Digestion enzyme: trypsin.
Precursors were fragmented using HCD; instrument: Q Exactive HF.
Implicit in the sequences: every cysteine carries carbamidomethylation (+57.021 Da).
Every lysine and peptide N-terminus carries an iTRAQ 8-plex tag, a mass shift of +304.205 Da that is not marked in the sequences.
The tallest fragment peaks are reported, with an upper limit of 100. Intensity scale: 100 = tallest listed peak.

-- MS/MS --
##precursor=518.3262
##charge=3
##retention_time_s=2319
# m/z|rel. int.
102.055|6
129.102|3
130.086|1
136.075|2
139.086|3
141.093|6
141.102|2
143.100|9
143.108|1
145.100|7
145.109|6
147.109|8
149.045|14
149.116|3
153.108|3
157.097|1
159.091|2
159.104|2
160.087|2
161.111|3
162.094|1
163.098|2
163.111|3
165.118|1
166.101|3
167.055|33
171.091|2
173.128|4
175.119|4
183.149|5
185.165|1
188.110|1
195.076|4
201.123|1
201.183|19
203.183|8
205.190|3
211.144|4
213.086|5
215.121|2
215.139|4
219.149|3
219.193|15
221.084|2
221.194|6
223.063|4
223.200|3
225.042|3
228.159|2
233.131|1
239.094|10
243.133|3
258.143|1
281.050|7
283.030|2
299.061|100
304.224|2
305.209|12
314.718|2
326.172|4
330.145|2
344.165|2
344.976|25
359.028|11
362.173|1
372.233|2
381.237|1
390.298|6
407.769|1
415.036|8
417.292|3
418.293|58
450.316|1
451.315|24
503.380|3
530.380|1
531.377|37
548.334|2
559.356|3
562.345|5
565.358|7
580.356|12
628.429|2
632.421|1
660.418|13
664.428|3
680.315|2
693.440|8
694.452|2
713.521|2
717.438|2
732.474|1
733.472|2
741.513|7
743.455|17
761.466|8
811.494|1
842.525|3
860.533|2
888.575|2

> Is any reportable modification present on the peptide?
None to report.

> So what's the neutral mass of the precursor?
Subtract 1.00728 from the m/z and multiply the result by 3: 1551.957 Da.

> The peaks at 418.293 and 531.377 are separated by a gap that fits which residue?
Gap: 113.084 | Match: leucine or isoleucine (L/I) | Residue mass: 113.084

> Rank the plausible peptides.
- LLESILEK (confidence 0.90)

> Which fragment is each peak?
451.315 y1+
580.356 y2+
693.440 y3+
418.293 b1+
531.377 b2+
660.418 b3+
860.533 b5+
562.345 y2-H2O+
842.525 b5-H2O+
390.298 a1+
503.380 a2+
632.421 a3+
102.055 immonium E
305.209 cleaved tag
Probable co-eluting peptide: IIPLFVNK (3+), giving y2+ 565.358, b3+ 628.429, y3+ 664.428, b4+ 741.513, y4+ 811.494, b5+ 888.575